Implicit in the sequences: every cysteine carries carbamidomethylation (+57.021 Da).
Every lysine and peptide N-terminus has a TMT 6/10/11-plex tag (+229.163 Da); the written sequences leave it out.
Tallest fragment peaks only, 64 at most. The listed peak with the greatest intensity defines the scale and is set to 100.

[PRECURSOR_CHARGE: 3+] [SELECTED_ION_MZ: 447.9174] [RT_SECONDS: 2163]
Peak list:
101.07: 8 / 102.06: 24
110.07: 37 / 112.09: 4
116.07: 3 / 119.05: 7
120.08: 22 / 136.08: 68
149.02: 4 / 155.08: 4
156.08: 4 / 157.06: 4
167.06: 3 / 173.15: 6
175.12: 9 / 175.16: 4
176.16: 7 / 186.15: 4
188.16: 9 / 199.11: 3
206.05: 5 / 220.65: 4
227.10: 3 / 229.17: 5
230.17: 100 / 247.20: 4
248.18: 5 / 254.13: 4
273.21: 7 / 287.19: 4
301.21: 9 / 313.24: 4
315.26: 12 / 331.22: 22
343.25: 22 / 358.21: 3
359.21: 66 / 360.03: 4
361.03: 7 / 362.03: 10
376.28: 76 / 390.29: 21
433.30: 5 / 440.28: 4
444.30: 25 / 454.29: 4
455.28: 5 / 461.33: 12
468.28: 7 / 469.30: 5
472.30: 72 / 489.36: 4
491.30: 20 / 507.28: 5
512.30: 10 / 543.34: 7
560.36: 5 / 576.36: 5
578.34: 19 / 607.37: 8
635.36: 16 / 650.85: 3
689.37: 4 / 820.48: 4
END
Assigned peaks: 376.28 [y1]; 491.30 [y2]; 578.34 [y3]; 359.21 [b1]; 472.30 [b2]; 635.36 [b3]; 689.37 [y4-H2O]; 454.29 [b2-H2O]; 331.22 [a1]; 444.30 [a2]; 607.37 [a3]; 102.06 [immonium E]; 136.08 [immonium Y]; 230.17 [cleaved tag]
Putative peptide: EIYESDK, probability 98%
Modified residues: only the fixed ones; Calculated monoisotopic mass: 1340.7229 Da; Mass error: +5.5 ppm; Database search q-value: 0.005; Species: Mus musculus; Precursor neutral mass: 1340.730 Da; Residues whose order the peaks leave open: none

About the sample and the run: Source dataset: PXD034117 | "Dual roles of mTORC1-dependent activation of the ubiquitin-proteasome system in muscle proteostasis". The sample is from Mus musculus. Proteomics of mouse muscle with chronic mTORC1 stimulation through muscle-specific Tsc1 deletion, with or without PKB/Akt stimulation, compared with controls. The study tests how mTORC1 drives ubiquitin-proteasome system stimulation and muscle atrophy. Proteins were subjected to digestion with trypsin. Instrument = Q Exactive HF.